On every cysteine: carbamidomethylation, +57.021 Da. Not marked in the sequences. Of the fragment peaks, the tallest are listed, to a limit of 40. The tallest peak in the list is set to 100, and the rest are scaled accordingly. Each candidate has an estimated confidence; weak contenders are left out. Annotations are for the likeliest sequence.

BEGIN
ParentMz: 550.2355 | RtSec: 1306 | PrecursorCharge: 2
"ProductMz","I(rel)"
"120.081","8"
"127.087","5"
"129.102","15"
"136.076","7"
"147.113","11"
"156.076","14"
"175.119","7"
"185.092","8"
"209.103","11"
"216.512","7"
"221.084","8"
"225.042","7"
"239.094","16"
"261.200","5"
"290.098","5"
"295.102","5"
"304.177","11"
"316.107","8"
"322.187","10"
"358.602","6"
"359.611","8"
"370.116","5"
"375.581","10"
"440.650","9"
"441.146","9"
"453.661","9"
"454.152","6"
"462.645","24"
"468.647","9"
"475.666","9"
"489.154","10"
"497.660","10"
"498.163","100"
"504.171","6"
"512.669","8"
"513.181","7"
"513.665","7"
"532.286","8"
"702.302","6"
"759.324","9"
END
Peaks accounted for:
- 156.076: y1
- 316.107: y2
- 702.302: y6
- 759.324: y7
- 185.092: a2
- 120.081: immonium F
Assignment: DPQGPFAACH (confidence 80%); none of these (confidence 20%)
Neutral mass: 1098.456 Da

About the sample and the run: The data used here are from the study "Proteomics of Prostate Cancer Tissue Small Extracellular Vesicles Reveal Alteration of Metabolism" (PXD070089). Sample species: Mus musculus. Protein cleavage by trypsin. Instrument: Q Exactive HF (fragmentation by HCD).